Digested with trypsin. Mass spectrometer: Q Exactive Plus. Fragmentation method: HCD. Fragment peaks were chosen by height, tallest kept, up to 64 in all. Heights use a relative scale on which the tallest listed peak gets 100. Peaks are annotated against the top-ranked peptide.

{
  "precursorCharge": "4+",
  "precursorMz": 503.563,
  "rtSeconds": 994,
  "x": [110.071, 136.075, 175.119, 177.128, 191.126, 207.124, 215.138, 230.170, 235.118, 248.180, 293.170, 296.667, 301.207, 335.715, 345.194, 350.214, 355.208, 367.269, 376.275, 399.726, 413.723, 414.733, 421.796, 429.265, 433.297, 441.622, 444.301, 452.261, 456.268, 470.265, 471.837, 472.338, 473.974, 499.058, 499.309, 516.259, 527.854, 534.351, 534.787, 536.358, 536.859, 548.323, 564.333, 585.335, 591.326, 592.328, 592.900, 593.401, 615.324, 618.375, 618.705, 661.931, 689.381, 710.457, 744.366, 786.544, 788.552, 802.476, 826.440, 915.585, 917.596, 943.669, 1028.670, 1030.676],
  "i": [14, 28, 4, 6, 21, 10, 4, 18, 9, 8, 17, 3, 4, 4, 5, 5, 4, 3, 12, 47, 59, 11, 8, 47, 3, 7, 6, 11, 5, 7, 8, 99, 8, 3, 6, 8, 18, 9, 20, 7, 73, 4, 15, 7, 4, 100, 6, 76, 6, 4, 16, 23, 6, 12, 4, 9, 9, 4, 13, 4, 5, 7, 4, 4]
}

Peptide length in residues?
The peptide is 11 residues long.

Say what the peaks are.
110.07 = imm. H, 136.08 = imm. Y, 207.12 = int. PH-CO, 230.17 = whole tag, 235.12 = int. PH, 301.21 = b1, 367.27 = y2++, 376.28 = y1, 413.72 = b5++, 429.27 = b2, 441.62 = y7+++, 470.27 = b6++, 472.34 = y4++, 473.97 = y8+++, 499.06 = precursor-H2O++++, 499.31 = precursor-NH3++++, 527.85 = y5-H2O++, 534.79 = b7++, 536.86 = y5++, 564.33 = a3, 592.33 = b3, 593.40 = y6++, 661.93 = y7++, 689.38 = b4, 710.46 = y8++, 826.44 = b5, 943.67 = y4

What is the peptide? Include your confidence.
#1 [TMT6plex]-AQYPHIEPIK[TMT6plex]K[TMT6plex]: very strong

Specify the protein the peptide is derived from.
Terpene cyclase/mutase family member (CTHT_0027770, G0S783, Chaetomium thermophilum), residues 689 to 699.

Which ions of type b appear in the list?
b1, b2, b3, b4, b5, b6 and b7.